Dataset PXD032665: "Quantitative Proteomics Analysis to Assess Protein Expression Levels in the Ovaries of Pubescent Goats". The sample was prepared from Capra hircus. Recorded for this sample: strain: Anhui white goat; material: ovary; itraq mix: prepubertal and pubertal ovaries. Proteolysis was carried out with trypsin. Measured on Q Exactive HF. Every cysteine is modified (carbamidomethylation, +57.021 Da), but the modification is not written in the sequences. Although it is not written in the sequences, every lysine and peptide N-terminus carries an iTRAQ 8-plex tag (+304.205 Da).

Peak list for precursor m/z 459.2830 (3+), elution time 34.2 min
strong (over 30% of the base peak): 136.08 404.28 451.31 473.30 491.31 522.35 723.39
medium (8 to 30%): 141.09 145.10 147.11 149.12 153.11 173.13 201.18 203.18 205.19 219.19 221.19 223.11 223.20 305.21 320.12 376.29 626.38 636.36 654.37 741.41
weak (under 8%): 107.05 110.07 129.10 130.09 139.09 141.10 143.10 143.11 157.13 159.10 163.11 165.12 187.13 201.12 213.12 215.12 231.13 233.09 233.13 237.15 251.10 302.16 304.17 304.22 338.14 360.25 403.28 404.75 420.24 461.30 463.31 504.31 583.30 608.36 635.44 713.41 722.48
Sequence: VSYSLAK (prob. 99%)
Elemental formula: C49[13C]14H106N14[15N]2O17; Theoretical neutral mass: 1374.8332 Da; Mass error: -4.4 ppm; Intensity explained: 62%; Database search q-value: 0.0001; Neutral mass: 1374.827 Da
Peaks accounted for:
* 136.08 = immonium Y
* 223.11 = SY-CO internal
* 233.09 = SY-H2O internal
* 251.10 = SY internal
* 305.21 = whole tag
* 320.12 = SYS-H2O internal
* 338.14 = SYS internal
* 376.29 = a1
* 404.28 = b1
* 451.31 = y1
* 463.31 = a2
* 473.30 = b2-H2O
* 491.31 = b2
* 522.35 = y2
* 626.38 = a3
* 635.44 = y3
* 636.36 = b3-H2O
* 654.37 = b3
* 722.48 = y4
* 723.39 = b4-H2O
* 741.41 = b4